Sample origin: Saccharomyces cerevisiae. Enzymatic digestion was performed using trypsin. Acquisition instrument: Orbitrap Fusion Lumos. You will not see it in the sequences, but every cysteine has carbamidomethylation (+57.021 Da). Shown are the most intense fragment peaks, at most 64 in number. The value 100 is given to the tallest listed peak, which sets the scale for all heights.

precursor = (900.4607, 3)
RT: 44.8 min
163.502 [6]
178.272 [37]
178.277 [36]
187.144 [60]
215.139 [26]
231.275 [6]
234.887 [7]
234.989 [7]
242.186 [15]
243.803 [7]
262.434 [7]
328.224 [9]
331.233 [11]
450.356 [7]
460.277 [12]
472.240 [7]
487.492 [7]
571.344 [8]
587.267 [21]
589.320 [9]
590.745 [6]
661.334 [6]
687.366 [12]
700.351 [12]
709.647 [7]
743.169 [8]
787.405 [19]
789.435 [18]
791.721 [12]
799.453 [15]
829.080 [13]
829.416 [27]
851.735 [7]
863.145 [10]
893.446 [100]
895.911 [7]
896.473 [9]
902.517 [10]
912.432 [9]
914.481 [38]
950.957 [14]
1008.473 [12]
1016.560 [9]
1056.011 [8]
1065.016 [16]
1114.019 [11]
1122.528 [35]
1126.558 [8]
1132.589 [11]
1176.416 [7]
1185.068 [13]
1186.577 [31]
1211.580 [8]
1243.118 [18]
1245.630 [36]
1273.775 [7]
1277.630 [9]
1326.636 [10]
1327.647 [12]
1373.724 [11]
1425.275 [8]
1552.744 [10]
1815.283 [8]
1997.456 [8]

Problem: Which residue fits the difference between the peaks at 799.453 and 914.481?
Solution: Delta = 115.028; match: aspartate (D) (residue mass 115.027).

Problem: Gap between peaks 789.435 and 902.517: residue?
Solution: The gap comes to 113.082. The residue that fits is leucine or isoleucine (L/I), residue mass 113.084.

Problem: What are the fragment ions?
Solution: 331.233 = y3+ +ALK; 460.277 = y4+ +E; 589.320 = y5+ +E; 789.435 = y7+ +SL; 902.517 = y8+ +L; 1016.560 = y9+ +N; 1245.630 = y11+ +ND; 1373.724 = y12+ +K; 687.366 = y12++; 787.405 = y14++ +AE; 893.446 = y16++ +PD; 950.957 = y17++ +D; 1008.473 = y18++ +D; 1065.016 = y19++ +L; 1122.528 = y20++ +D; 1186.577 = y21++ +K; 1243.118 = y22++ +I; 829.080 = y22+++; 215.139 = b2+ +TI; 328.224 = b3+ +I; 571.344 = b5+ +KD; 799.453 = b7+ +LD; 914.481 = b8+ +D; 1126.558 = b10+ +PD; 1326.636 = b12+ +AE; 1185.068 = b21++; 242.186 = y2-H2O+; 1114.019 = y20-NH3++; 896.473 = b8-H2O+; 1211.580 = b22-H2O++; 187.144 = a2+; 472.240 = int. KDLD; 829.416 = y22+++ isotope; 1327.647 = b12+ isotope

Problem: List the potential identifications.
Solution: TIIKDLDDPDAEKNDNLSLEEALK
Confidence: almost certain